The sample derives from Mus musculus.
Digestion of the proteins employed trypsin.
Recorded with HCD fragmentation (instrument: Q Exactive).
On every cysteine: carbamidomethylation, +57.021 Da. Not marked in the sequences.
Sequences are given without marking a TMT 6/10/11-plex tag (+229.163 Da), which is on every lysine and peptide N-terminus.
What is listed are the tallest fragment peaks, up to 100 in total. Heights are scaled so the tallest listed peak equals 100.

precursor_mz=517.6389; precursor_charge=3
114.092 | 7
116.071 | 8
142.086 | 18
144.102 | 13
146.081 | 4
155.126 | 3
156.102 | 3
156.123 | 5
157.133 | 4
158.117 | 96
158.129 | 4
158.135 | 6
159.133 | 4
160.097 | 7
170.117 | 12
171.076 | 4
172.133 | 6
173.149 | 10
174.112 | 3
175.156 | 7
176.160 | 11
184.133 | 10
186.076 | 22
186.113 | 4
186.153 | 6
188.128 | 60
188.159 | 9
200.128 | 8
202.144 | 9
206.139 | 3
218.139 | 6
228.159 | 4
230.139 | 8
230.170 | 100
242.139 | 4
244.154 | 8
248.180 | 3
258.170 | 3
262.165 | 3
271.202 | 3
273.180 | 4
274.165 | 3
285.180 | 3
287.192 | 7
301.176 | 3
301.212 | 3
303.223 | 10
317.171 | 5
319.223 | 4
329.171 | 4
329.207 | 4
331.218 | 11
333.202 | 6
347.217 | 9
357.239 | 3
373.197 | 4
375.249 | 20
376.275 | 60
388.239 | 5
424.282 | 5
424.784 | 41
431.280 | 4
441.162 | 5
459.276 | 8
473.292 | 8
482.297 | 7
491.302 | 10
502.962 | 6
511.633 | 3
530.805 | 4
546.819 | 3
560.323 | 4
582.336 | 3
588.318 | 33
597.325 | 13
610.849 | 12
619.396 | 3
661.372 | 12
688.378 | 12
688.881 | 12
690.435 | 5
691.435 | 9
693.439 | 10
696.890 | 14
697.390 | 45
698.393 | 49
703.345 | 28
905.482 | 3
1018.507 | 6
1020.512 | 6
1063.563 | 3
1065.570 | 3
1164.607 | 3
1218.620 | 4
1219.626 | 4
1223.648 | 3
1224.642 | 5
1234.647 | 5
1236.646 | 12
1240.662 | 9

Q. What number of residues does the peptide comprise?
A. Peptide length = 8 residues.

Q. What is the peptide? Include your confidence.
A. TGAEDKDK, 99%

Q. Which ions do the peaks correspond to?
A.
230.170,cleaved tag
376.275,y1
424.784,y3²⁺
588.318,b4
703.345,b5
610.849,y7²⁺
331.218,b1
303.223,a1
491.302,y2
459.276,b3
473.292,y2-H2O
482.297,y4²⁺
388.239,b2
431.280,a3
530.805,b6²⁺
560.323,a4
582.336,y6²⁺
511.633,precursor-H2O³⁺
546.819,y5²⁺

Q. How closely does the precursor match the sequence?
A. The computed m/z is 517.6380; the error is therefore +1.8 ppm.

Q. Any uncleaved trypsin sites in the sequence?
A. Missed sites: 1, after K6.

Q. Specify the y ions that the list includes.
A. y1, y2, y3, y4, y5, y6 and y7.

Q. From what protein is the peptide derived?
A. Bifunctional glutamate/proline--tRNA ligase (Eprs1, Q8CGC7), residues 956 to 963.